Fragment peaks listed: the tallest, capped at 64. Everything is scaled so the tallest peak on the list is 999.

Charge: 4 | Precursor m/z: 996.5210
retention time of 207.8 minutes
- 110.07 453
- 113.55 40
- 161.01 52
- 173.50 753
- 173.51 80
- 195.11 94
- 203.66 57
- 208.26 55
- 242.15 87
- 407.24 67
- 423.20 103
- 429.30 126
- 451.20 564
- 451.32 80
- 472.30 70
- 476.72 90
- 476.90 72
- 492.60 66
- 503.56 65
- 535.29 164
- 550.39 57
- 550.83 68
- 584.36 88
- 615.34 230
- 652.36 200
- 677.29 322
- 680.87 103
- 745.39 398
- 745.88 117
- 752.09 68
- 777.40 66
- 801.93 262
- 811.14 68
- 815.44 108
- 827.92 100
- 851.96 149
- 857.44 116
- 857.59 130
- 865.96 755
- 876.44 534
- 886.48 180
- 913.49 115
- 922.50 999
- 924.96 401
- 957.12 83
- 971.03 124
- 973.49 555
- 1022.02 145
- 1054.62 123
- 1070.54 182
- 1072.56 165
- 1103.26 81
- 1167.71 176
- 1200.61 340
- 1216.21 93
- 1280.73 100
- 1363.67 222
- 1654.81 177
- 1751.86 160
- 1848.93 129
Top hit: (ac)-AAEHPEPPK(tmtpro)GELQLPPPPPPGHYGAWAAQELQAR (prob. 0.99)
Elemental formula: C176[13C]7H273N47[15N]2O51
Backbone bonds with an ion: 18 of 33
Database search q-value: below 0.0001
Protein: Splicing factor 3B subunit 2 (Sf3b2, Q3UJB0)
Location: 2-35
What each peak is:
* 110.07 = Imm-H
* 195.11 = int PP
* 242.15 = int LQ
* 423.20 = a4
* 451.20 = b4
* 615.34 = b14+++
* 652.36 = b9++
* 677.29 = b6
* 680.87 = b10++
* 745.39 = b11++
* 801.93 = b12++
* 815.44 = y7
* 827.92 = y15++
* 857.44 = b13-NH3++
* 865.96 = b13++
* 876.44 = y16++
* 886.48 = y8
* 913.49 = b14-H2O++
* 922.50 = b14++
* 924.96 = y17++
* 971.03 = b15++
* 973.49 = y18++
* 1022.02 = y19++
* 1070.54 = y20++
* 1072.56 = y9
* 1200.61 = y11
* 1363.67 = y12
* 1654.81 = y15
* 1751.86 = y16
* 1848.93 = y17

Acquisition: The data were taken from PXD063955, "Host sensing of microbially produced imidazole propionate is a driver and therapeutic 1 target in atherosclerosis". Origin (species): Mus musculus. Proteolysis was carried out with trypsin. The mass spectrometer used was Orbitrap Fusion, with HCD as the fragmentation method.